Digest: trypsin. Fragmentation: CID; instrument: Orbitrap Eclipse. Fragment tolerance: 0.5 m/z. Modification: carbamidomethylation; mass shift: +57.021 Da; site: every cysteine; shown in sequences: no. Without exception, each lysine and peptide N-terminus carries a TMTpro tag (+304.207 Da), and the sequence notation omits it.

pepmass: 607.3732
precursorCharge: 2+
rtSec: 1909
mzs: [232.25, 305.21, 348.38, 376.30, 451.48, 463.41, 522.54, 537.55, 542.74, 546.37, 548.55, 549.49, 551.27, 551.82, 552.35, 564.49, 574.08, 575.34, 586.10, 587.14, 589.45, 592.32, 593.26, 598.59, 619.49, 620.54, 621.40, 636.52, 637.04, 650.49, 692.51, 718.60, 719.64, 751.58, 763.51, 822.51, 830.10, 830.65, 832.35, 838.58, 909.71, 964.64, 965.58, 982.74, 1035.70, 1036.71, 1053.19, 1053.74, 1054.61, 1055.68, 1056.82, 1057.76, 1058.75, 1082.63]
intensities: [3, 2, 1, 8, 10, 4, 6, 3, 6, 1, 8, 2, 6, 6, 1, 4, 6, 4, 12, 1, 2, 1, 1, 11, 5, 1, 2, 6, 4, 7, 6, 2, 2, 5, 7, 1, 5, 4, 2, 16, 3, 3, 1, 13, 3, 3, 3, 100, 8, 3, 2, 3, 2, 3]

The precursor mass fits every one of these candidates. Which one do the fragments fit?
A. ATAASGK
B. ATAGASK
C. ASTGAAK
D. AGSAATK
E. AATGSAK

C
In terms of matched b and y ions, the counts are 6 for A, 5 for B, 12 for C, 5 for D and 7 for E.

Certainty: secure, 99%
Annotated peaks: 838.58 [y6] | 598.59 [parent-H2O^2] | 451.48 [y1] | 376.30 [b1 or y5^2] | 763.51 [b6] | 650.49 [y4] | 522.54 [y2] | 692.51 [b5] | 751.58 [y5] | 564.49 [b3] | 463.41 [b2] | 621.40 [b4] | 348.38 [a1]